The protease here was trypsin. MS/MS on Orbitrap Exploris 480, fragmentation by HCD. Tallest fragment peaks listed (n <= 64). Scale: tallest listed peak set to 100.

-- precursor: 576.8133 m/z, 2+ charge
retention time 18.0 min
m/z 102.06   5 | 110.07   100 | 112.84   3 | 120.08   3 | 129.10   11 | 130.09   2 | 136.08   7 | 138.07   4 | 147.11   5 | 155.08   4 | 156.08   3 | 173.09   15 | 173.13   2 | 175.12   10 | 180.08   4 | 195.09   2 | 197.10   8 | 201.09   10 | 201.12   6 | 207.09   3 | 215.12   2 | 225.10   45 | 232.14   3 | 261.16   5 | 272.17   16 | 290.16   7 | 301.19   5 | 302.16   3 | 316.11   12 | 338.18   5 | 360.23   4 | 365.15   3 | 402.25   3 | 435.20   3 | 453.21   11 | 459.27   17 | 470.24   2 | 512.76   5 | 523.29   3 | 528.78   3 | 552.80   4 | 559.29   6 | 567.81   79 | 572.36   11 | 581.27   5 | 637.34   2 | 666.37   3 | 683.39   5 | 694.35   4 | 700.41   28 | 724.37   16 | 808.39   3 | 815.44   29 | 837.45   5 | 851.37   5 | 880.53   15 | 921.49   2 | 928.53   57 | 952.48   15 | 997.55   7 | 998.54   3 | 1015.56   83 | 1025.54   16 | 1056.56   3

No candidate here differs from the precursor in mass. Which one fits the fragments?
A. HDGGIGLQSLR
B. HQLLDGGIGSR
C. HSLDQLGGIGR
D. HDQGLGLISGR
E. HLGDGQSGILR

C

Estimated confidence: very strong, 99%
Matched peaks:
| m/z | ion |
|---|---|
| 110.07 | H immonium |
| 173.13 | SL-CO internal |
| 175.12 | y1 |
| 197.10 | a2 |
| 201.12 | SL internal |
| 207.09 | b2-H2O |
| 215.12 | y2-NH3 |
| 225.10 | b2 |
| 232.14 | y2 |
| 338.18 | b3 |
| 435.20 | b4-H2O |
| 453.21 | b4 |
| 459.27 | y5 |
| 567.81 | prec-H2O++ |
| 572.36 | y6 |
| 581.27 | b5 |
| 683.39 | y7-NH3 |
| 694.35 | b6 |
| 700.41 | y7 |
| 808.39 | b8 |
| 815.44 | y8 |
| 921.49 | b9 |
| 928.53 | y9 |
| 997.55 | y10-H2O |
| 998.54 | y10-NH3 |
| 1015.56 | y10 |
Probably co-isolated: AEDISNYVNK/2 at m/z 576.78, with y1 147.11, b2 201.09, y2 261.16, b3 316.11, y3 360.23, y4 523.29, y5 637.34, y6 724.37, y7 837.45, y8 952.48